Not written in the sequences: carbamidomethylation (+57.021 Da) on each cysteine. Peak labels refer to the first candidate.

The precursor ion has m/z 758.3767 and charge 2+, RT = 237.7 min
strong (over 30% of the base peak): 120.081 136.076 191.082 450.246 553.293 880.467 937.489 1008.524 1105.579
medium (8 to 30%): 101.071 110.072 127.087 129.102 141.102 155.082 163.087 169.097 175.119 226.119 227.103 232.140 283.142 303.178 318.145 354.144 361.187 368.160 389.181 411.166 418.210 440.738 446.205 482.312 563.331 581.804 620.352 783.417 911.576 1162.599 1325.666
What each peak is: y1 +R 175.119, y2 +G 232.140, y3 +A 303.178, y4 +F 450.246, y5 +I 563.331, y6 +G 620.352, y7 +Y 783.417, y8 +P 880.467, y8^2+ 440.738, y9 +G 937.489, y10 +A 1008.524, y11 +P 1105.579, y11^2+ 553.293, y12 +G 1162.599, y12^2+ 581.804, y13 +Y 1325.666, b1 +[Carbamyl]-F 191.082, b2 +Y 354.144, b3 +G 411.166, a1 163.087, GP-CO internal 127.087, PA-CO internal 141.102, GP internal 155.082, PA internal 169.097, GPA internal 226.119, GPAG internal 283.142, YGP internal 318.145, YGPA internal 389.181, immonium F 120.081, immonium Y 136.076
Putative peptide: [Carbamyl]-FYGPAGPYGIFAGR
Assignment confidence: 0.99
Mods: carbamylation on the N-terminus | Error: +5.4 ppm | Backbone bonds with an ion: 13 of 13 | From protein: Membrane-associated progesterone receptor component 2 (PGRMC2, O15173) | Organism: Homo sapiens | Precursor neutral mass: 1514.739 Da | Order not fixed by the main ion series: none

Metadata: organism=Homo sapiens. Sample details: material: cell line; strain: SNU119. Digestion enzyme: trypsin. Fragmentation mode: HCD.